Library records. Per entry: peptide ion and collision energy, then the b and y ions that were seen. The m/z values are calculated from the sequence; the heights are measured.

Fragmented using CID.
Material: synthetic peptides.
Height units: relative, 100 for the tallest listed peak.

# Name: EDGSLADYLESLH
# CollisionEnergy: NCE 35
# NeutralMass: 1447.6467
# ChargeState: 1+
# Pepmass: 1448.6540
MZ | height | Ion
485.235 | 4 | y4
573.251 | 1 | b6
598.320 | 16 | y5
688.278 | 1 | b7
761.383 | 56 | y6
851.342 | 7 | b8
876.410 | 15 | y7
947.447 | 12 | y8
964.426 | 14 | b9
1060.531 | 5 | y9
1093.468 | 11 | b10
1147.563 | 3 | y10
1180.500 | 12 | b11
1204.584 | 100 | y11
1293.584 | 21 | b12
1319.611 | 4 | y12

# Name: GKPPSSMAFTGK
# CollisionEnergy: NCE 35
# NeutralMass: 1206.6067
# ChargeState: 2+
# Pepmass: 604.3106
MZ | height | Ion
186.124 | 2 | b2
204.134 | 1 | y2
283.176 | 1 | b3
305.182 | 1 | y3
343.171 | 1 | b7^2
371.184 | 1 | y7^2
380.229 | 1 | b4
414.700 | 1 | y8^2
452.223 | 1 | b9^2
452.250 | 1 | y4
463.226 | 1 | y9^2
467.261 | 1 | b5
502.747 | 1 | b10^2
511.752 | 100 | y10^2
523.287 | 1 | y5
531.258 | 1 | b11^2
554.293 | 1 | b6
575.800 | 1 | y11^2
654.328 | 1 | y6
685.334 | 1 | b7
741.360 | 1 | y7
756.371 | 1 | b8
828.392 | 1 | y8
903.439 | 1 | b9
925.445 | 3 | y9
1004.487 | 1 | b10
1022.498 | 16 | y10
1061.508 | 1 | b11

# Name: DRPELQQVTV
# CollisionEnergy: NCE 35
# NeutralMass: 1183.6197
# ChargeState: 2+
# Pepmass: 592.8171
MZ | height | Ion
219.134 | 14 | y2
272.135 | 4 | b2
306.161 | 1 | b5^2
318.202 | 2 | y3
369.188 | 1 | b3
370.190 | 1 | b6^2
434.220 | 5 | b7^2
446.261 | 4 | y4
483.754 | 36 | b8^2
498.231 | 2 | b4
534.278 | 100 | b9^2
574.320 | 16 | y5
611.315 | 6 | b5
687.404 | 1 | y6
739.373 | 10 | b6
816.446 | 1 | y7
867.432 | 10 | b7
913.499 | 8 | y8
966.500 | 45 | b8
1067.548 | 2 | b9
1069.600 | 1 | y9

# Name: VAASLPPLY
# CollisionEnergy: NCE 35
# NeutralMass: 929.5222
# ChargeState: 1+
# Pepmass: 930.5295
MZ | height | Ion
295.165 | 1 | y2
329.182 | 1 | b4
392.218 | 4 | y3
442.266 | 1 | b5
489.271 | 100 | y4
539.319 | 1 | b6
602.355 | 4 | y5
636.372 | 1 | b7
689.387 | 1 | y6
749.456 | 8 | b8
760.424 | 1 | y7
831.461 | 1 | y8